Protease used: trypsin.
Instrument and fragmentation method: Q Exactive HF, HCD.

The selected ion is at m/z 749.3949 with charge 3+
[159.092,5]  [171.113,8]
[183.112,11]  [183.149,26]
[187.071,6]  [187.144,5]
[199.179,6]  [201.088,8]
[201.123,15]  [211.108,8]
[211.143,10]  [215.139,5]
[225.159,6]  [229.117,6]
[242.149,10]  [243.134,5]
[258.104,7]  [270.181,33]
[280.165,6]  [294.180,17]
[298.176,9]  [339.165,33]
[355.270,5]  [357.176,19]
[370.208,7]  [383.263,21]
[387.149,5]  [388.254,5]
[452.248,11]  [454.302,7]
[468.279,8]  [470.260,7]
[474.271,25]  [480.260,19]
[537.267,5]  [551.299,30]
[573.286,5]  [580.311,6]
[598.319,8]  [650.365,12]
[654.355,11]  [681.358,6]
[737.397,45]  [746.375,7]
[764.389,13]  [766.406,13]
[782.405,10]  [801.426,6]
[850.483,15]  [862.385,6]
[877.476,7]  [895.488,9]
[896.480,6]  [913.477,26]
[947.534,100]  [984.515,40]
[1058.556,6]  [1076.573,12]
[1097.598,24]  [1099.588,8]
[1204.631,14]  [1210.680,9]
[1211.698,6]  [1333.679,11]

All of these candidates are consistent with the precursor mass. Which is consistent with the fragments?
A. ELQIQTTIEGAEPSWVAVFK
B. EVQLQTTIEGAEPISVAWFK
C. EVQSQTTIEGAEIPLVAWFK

Option B.

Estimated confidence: near certain
Interpreted peaks:
947.534 → y8+
737.397 → y6+
339.165 → b3-H2O+
551.299 → y4+
183.149 → int PI-CO
474.271 → y8++
480.260 → y3+
357.176 → b3+
294.180 → y2+
850.483 → y7+
201.123 → a2+
1204.631 → y11+
650.365 → y5+
1076.573 → y9+
452.248 → b4-H2O+
1333.679 → y12+
211.143 → int PI
242.149 → int QL
782.405 → b7-H2O+
895.488 → b8-H2O+
298.176 → int PIS
598.319 → b5+
468.279 → int PISVA
171.113 → int VA
201.088 → int AE
211.108 → b2-H2O+
370.208 → int QLQ
470.260 → b4+
681.358 → b6-H2O+
580.311 → b5-H2O+
1058.556 → y9-H2O+
280.165 → int PIS-H2O
229.117 → b2+
896.480 → b8-NH3+
187.071 → int EG
387.149 → int EGAE
159.092 → immonium W
243.134 → int IE
187.144 → int TI-CO
215.139 → int TI